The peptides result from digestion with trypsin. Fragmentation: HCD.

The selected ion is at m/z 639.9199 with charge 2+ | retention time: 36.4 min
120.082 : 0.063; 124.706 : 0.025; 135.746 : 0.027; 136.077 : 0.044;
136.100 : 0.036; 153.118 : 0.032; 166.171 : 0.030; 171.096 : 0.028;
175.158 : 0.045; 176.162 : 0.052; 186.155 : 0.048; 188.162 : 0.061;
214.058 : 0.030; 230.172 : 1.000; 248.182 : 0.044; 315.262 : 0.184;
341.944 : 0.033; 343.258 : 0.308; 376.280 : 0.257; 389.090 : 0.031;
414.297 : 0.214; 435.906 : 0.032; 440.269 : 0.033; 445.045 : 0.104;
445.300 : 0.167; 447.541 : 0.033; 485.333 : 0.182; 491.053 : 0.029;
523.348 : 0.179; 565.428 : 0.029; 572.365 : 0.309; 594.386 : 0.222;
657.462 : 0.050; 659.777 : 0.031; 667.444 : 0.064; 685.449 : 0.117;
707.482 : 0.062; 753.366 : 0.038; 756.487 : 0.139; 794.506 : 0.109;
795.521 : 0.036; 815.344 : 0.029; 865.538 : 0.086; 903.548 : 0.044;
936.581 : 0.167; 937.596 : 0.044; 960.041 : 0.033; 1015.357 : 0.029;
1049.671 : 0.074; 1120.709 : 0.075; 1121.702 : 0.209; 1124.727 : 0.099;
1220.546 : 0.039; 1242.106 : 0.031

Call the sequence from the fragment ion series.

The neutral mass of the precursor (m/z 639.9199, 2+) is 1277.825 Da.

y ladder as read from the C-terminus, with water plus a proton (19.018) as the base:
y1 376.280: +357.262 = K(+229.16)
y2 523.348: +147.068 = F
y3 594.386: +71.038 = A
y5 794.506: +200.120 = possibly L/I + S, or T + V
y6 865.538: +71.032 = A
y7 936.581: +71.043 = A
MH+ exceeds the last y ion by 342.25, corresponding to L/I with the terminal +229.16

Start at 1.007 (a proton) and follow the b series from the N-terminus:
b1 343.258: +342.251 = L/I with the terminal +229.16
b2 414.297: +71.039 = A
b3 485.333: +71.036 = A
b4 572.365: +87.032 = S
b5 685.449: +113.084 = L/I
b6 756.487: +71.038 = A
b7 903.548: +147.061 = F
MH+ - H2O - last b ion: 357.27 = K(+229.16)

The peptide [+229.1629]-LAASIAFK[+229.1629] is the match, with a theoretical mass of 1277.811 Da. Caveat: nothing in these steps tells L from I.

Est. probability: 0.99
Fragment annotation:
376.28,y1
523.35,y2
594.39,y3
794.51,y5
865.54,y6
936.58,y7
343.26,b1
414.30,b2
485.33,b3
572.37,b4
685.45,b5
756.49,b6
903.55,b7
667.44,b5-H2O
315.26,a1
120.08,F immonium
230.17,intact tag